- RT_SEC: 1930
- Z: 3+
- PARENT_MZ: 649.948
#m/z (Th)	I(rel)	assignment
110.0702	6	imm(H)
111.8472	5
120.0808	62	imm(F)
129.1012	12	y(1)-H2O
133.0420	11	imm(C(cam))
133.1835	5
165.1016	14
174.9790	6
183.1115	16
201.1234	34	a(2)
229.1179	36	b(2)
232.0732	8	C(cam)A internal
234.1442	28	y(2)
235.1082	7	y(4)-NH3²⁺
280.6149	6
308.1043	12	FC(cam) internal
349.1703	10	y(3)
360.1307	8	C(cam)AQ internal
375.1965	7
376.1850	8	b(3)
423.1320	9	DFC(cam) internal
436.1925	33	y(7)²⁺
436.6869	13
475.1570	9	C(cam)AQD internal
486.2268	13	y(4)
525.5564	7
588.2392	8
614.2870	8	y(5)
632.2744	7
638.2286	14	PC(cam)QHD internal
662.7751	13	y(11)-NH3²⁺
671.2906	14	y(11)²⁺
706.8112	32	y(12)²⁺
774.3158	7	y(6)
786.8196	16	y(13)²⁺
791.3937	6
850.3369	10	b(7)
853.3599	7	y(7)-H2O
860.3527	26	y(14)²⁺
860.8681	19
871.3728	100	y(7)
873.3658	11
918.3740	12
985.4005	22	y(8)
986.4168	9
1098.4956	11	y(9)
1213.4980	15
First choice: LDFC(cam)AQDLNPC(cam)QHDSK
Reliability: 99%
Formula: C80H122N24O29S2; Theoretical neutral mass: 1946.8251 Da; Backbone bonds with an ion: 12 of 15; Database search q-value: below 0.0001; Protein: Slit homolog 2 protein (SLIT2, O94813); Location: 1037-1052; Species: Homo sapiens; Measured neutral mass: 1946.822 Da; Order not shown by the fragments: L1-D2, Q6-D7, S15-K16

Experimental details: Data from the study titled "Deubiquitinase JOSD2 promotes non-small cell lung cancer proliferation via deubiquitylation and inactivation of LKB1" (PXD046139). The specimen is from Homo sapiens. Sample conditions: material: cell lysate affinity pull-down. Digest: trypsin. Which instrument and fragmentation? Q Exactive Plus and HCD.